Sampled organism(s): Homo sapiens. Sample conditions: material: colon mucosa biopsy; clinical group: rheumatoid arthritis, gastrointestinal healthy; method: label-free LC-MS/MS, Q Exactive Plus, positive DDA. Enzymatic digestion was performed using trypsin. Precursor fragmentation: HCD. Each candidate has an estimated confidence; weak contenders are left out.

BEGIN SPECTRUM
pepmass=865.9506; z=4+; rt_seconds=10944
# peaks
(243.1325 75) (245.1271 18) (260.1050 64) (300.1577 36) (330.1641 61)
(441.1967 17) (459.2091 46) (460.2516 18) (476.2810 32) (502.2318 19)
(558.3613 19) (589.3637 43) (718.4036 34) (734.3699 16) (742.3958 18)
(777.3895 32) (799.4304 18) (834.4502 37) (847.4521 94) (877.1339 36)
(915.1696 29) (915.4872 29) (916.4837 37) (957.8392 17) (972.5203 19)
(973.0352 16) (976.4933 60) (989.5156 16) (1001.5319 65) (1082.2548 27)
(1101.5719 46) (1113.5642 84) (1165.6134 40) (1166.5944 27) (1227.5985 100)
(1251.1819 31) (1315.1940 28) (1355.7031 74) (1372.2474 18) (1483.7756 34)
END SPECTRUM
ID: TDLEMQIEGLKEELAYLKKNHEEEISTLR via the M+1 peak
Estimated confidence: fairly high
PTMs: none | Molecular formula: C150H247N39O52S | Share of listed intensity explained: 69% | Protein: Keratin, type I cytoskeletal 19 (KRT19, P08727) | Protein positions: 198-226 | Protein's organism: Homo sapiens | Precursor neutral mass: 3459.773 Da (M+1 peak) | Order not fixed by the main ion series: T1-L3, M5-I7, E8-L10, L14-L17, S26-R29
Peak assignments: internal LE 243.13, internal MQ 260.11, internal IEG 300.16, b3 330.16, b4-H2O 441.20, b4 459.21, y4 476.28, internal LEMQ 502.23, y5 589.36, y6 718.40, y12 2+ 742.40, y7 847.45, y22 3+ 877.13, y16 2+ 972.52, y8 976.49, y18 2+ 1101.57, y9 1113.56, y19 2+ 1165.61, y10 1227.60, y22 2+ 1315.19, y11 1355.70, y12 1483.78